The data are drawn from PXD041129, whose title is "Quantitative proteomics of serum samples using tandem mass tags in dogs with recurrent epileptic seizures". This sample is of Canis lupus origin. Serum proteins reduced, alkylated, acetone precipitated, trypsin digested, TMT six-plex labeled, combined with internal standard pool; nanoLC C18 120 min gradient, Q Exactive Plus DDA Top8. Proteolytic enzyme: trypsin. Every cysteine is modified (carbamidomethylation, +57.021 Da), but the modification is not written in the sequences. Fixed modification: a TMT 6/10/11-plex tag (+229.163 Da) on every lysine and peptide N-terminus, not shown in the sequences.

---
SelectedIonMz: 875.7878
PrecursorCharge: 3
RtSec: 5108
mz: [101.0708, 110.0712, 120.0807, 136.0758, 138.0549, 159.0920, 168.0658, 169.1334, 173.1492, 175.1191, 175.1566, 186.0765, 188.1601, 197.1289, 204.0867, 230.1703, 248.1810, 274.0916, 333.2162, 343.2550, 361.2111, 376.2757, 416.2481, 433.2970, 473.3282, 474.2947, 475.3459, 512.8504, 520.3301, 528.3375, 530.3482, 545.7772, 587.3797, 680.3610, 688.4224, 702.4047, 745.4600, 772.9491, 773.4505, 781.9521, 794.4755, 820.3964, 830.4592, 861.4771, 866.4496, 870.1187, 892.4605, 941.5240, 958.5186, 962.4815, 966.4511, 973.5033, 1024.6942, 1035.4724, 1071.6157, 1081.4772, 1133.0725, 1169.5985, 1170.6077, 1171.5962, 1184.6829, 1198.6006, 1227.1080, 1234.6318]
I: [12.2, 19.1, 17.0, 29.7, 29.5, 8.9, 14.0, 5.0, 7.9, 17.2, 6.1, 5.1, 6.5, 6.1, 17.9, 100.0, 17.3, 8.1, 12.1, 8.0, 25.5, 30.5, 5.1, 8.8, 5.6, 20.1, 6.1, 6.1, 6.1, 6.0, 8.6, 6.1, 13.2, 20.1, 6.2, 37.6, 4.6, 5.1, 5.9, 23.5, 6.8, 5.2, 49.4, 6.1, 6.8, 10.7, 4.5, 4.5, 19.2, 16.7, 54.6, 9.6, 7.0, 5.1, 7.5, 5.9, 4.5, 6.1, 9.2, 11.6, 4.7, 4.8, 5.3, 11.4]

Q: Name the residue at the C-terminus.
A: Lysine (K).

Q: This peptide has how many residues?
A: A total of 19 residues.

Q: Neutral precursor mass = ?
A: 2624.342 Da, the result of (m/z minus 1.00728) times 3.

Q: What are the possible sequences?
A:
1) MLLDQQLLFGRN[+0.9840]GNDCSGK: firm

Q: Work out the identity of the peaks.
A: 101.0708: Q immonium, 120.0807: F immonium, 230.1703: tag ion, 333.2162: a1, 361.2111: b1, 376.2757: y1, 433.2970: y2, 474.2947: b2, 520.3301: y3, 587.3797: b3, 680.3610: y4, 702.4047: b4, 772.9491: b11²⁺, 773.4505: b11²⁺+i, 830.4592: b5, 870.1187: parent-NH3³⁺, 958.5186: b6, 962.4815: y15²⁺, 966.4511: y7, 973.5033: b15²⁺, 1071.6157: b7, 1081.4772: y8, 1133.0725: y18²⁺, 1184.6829: b8

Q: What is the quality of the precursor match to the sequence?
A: Theoretical m/z 875.7892; mass error -1.5 ppm.

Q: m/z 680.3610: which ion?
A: The ion y4 accounts for m/z 680.3610: the last 4 residues (CSGK), charge 1+.

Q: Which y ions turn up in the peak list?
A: y1, y2, y3, y4, y7, y8, y15 and y18.